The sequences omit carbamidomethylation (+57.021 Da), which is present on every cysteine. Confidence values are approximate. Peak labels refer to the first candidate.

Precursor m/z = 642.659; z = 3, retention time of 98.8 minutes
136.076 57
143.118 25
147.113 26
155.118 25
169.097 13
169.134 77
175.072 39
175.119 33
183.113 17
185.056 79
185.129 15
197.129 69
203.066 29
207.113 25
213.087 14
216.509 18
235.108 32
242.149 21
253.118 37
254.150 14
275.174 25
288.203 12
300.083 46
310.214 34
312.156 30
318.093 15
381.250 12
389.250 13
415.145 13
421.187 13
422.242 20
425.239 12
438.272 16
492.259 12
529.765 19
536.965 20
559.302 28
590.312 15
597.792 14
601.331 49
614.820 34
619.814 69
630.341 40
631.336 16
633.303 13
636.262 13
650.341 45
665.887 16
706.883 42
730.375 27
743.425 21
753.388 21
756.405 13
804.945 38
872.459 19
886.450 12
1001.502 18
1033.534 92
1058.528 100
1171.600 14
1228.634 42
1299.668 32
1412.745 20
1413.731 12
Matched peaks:
mz,ion
147.113,y1 +K
275.174,y2 +Q
422.242,y3 +F
559.302,y4 +H
630.341,y5 +A
743.425,y6 +I
872.459,y7 +E
1001.502,y8 +E
1058.528,y9 +G
529.765,y9^2+
1171.600,y10 +I
1228.634,y11 +G
614.820,y11^2+
1299.668,y12 +A
650.341,y12^2+
1412.745,y13 +L
706.883,y13^2+
756.405,y14^2+ +V
804.945,y15^2+ +P
536.965,y15^3+
203.066,b2 +DS
318.093,b3 +D
415.145,b4 +P
492.259,y8-H2O^2+
185.056,b2-H2O
300.083,b3-H2O
175.072,a2
169.134,internal-PV-CO
185.129,internal-LA
197.129,internal-PV
213.087,internal-DP
242.149,internal-LAG
310.214,internal-PVL
312.156,internal-DPV
381.250,internal-PVLA
425.239,internal-DPVL
438.272,internal-PVLAG
Best candidate: DSDPVLAGIGEEIAHFQK, near certain, 99%
Elemental formula: C85H132N22O29; Calculated monoisotopic mass: 1924.9531 Da; Bond coverage: 16 of 17; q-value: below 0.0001; From protein: Nuclear pore complex protein Nup214 (Nup214, Q80U93); Neutral mass: 1924.955 Da; Order taken from the database: D1-S2

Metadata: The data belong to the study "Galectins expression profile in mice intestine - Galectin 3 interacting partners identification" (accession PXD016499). The biological material was derived from Mus musculus. Recorded for this sample: strain: C57BL/6; material: jejunum enterocytes. Enzyme: trypsin. Fragmentation was done with HCD.